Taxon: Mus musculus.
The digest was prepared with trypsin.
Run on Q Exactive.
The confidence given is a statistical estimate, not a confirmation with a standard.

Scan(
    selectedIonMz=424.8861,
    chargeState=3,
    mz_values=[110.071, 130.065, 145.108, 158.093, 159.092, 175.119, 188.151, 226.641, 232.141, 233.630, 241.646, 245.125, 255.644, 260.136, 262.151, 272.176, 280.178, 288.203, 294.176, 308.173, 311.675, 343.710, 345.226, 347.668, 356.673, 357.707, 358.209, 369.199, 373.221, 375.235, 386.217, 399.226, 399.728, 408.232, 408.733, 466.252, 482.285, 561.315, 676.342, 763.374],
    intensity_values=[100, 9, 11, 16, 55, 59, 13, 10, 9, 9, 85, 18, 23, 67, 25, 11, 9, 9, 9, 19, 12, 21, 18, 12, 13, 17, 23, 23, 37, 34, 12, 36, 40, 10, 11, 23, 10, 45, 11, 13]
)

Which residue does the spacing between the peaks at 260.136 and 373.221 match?
The spacing of 113.085 matches leucine or isoleucine (L/I), whose residue mass is 113.084.

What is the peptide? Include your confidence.
(+144.10)-DLHSDWLSR
Posterior probability: 99%
Not ruled out: none close

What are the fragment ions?
175.119  y1 +R
262.151  y2 +S
375.235  y3 +L
561.315  y4 +W
676.342  y5 +D
763.374  y6 +S
260.136  b1 +(+144.10)-D
373.221  b2 +L
255.644  b3(2+) +H
356.673  b5(2+) +SD
158.093  y1-NH3
245.125  y2-NH3
358.209  y3-NH3
347.668  b5-H2O(2+)
232.141  a1
345.226  a2
482.285  a3
110.071  imm H
159.092  imm W
145.108  whole tag

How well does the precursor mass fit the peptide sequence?
Calc. m/z 424.8866, error -1.2 ppm.

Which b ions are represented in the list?
b1, b2, b3 and b5.

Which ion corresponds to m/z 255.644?
The identity of the m/z 255.644 peak is b3(2+): the first 3 residues (DLH), charge 2+.